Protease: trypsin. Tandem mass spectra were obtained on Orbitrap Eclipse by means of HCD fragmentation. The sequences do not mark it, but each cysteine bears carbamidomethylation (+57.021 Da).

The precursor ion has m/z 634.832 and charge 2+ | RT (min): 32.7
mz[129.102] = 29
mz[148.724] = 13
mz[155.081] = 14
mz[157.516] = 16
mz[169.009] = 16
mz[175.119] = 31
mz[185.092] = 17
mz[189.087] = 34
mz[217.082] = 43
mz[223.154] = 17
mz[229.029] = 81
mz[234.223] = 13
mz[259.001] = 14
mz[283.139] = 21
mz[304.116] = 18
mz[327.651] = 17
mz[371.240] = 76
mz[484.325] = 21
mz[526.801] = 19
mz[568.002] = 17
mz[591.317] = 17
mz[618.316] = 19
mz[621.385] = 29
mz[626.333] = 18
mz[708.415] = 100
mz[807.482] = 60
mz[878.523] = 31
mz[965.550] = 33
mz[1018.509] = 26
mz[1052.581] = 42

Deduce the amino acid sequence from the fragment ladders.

Precursor at m/z 634.832 and 2+, hence neutral mass 1267.649 Da.

Series: y; read from: C-terminus; start: water plus a proton (19.018):
y1 175.119: +156.101 = R
y3 371.240: +196.121 = a gap (could be P + V, in either order)
y4 484.325: +113.085 = L/I
y5 621.385: +137.060 = H
y6 708.415: +87.030 = S
y7 807.482: +99.067 = V
y8 878.523: +71.041 = A
y9 965.550: +87.027 = S
y10 1052.581: +87.031 = S
Remainder from the last y ion to MH+: 216.08 = a gap (could be D + T, or E + S, in either order)

Starting from a proton (1.007), the b series reads from the N-terminus:
b2 217.082: +216.075 = a gap (could be D + T, or E + S, in either order)
b3 304.116: +87.034 = S

Partial sequence: (216.075 Da)SSAVSHL(196.121 Da)R. Each L may be isoleucine.

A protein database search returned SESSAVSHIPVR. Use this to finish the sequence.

SE weighs 216.075, for the gap of 216.075.
PV weighs 196.121, for the gap of 196.121.
Whole peptide: calculated 1267.652 Da, measured 1267.649.

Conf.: confident, 99%
Identified fragments: y1 (175.119); a2 (189.087); b2 (217.082); b3 (304.116); y3 (371.240); y4 (484.325); y10^2+ (526.801); y11^2+ (591.317); y5 (621.385); y6 (708.415); y7 (807.482); y8 (878.523); y9 (965.550); y10 (1052.581)